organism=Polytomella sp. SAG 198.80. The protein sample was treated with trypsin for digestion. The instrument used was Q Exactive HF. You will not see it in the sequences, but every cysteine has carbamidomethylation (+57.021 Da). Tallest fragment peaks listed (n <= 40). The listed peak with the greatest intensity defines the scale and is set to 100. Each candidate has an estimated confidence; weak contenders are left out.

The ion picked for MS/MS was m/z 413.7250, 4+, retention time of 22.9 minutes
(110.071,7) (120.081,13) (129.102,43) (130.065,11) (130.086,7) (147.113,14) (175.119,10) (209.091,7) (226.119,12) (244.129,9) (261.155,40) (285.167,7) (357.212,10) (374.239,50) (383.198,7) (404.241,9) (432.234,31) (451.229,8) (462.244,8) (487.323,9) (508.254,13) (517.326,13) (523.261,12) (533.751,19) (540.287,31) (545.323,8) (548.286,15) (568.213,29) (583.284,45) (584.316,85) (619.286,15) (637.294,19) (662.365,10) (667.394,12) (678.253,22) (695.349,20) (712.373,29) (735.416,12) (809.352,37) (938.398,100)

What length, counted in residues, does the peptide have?
Its length is 13 residues.

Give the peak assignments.
- Imm-H, 110.07
- y1-H2O, 129.10
- y1-NH3, 130.09
- y1, 147.11
- y2-NH3, 244.13
- y2, 261.16
- b3, 357.21
- y3, 374.24
- y4, 487.32
- EIQH internal, 508.25
- HEWD internal, 568.21
- b9^2, 583.28
- b6, 735.42

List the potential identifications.
VKEIQHEWDLLNK
Match probability: 99%

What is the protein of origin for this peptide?
Histidine kinase/HSP90-like ATPase domain-containing protein (PPAR00522_LOCUS4346, A0A7S0UNZ3, Polytomella parva), residues 256 to 268.

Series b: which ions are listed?
b3, b6 and b9.

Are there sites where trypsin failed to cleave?
The peptide has 1, after K2.

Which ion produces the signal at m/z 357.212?
m/z: 357.212 | Ion: b3 | Description: the first 3 residues (VKE), charge 1+